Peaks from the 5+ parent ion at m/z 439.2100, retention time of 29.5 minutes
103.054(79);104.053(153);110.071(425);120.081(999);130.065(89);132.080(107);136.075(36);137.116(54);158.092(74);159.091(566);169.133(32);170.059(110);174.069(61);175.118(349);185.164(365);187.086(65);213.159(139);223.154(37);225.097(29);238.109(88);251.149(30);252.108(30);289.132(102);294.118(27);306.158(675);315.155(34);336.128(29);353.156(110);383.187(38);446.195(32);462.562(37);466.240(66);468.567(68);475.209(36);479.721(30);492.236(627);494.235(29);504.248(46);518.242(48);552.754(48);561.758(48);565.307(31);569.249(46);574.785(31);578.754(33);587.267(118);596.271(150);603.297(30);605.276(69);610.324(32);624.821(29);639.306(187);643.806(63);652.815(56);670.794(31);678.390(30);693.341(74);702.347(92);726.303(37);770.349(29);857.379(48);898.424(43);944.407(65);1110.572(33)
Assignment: VLTNHIHTGHHSSMFWMR picked at isotope +1
Posterior probability: 0.60
Competing matches: VLTN[Deamidated]HIHTGHHSSMFWMR (prob. 0.30)
The 1 Da shift has two readings: isotope or deamidation.
Source protein: Protein arginine N-methyltransferase 5 (PRMT5, O14744); Protein's organism: Homo sapiens
Ions assigned for the leading candidate:
104.053 M immonium
110.071 H immonium
120.081 F immonium
158.092 y1-NH3
159.091 W immonium
175.118 y1
185.164 a2
213.159 b2
223.154 int HI-CO
225.097 int HS
238.109 y3-NH3 2+
251.149 int HI
252.108 int NH
289.132 y2-NH3
306.158 y2
353.156 int TNH
466.240 int LTNH
475.209 y3-NH3
492.236 y3
565.307 b5
639.306 y4
678.390 b6
702.347 b13-H2O 2+
770.349 y5
857.379 y6
944.407 y7
1110.572 b10

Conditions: The sample was sourced from Homo sapiens. Conditions of this sample: strain: HEK293; material: cells; extract: total proteome; method: SILAC labelling; fraction: 13. Cleaved with trypsin. For these spectra the fragmentation method was HCD.